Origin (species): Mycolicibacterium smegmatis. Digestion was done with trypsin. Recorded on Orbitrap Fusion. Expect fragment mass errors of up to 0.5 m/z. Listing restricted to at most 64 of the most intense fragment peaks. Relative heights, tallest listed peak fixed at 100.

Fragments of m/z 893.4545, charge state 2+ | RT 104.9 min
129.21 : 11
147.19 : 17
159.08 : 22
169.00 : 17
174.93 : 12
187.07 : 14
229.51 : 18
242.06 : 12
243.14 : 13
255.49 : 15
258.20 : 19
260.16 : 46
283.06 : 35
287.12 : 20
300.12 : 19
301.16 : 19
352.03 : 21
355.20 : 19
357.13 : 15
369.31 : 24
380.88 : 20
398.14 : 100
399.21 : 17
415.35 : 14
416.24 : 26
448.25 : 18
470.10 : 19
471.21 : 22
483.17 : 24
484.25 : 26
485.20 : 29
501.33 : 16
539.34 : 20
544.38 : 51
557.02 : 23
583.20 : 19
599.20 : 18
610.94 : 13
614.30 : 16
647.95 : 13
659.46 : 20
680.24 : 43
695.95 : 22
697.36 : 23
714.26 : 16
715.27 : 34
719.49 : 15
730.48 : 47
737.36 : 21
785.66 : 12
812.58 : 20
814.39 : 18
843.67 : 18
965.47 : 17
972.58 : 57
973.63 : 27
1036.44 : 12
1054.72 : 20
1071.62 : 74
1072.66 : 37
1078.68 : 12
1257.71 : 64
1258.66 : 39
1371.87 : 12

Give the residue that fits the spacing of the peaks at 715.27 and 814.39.
The residue matching the gap of 99.12 is valine (V), residue mass 99.07.

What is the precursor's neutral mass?
Subtract 1.00728 from the m/z and multiply the result by 2: 1784.894 Da.

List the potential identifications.
#1 EGNDLWVELADANVLK, 0.99

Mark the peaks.
- y1-H2O, 129.21
- y1, 147.19
- b2-H2O, 169.00
- b2, 187.07
- y2, 260.16
- b3-H2O, 283.06
- b3, 301.16
- b4-H2O, 398.14
- b4, 416.24
- a5, 501.33
- y5, 544.38
- y6, 659.46
- b6-H2O, 697.36
- b6, 715.27
- y7, 730.48
- b7, 814.39
- y8, 843.67
- y9, 972.58
- y9 isotope, 973.63
- y10, 1071.62
- y10 isotope, 1072.66
- y11, 1257.71
- y11 isotope, 1258.66

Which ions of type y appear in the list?
y1, y2, y5, y6, y7, y8, y9, y10 and y11.

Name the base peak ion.
The signal at m/z 398.14 corresponds to b4-H2O, namely the first 4 residues (EGND), charge 1+ after loss of water.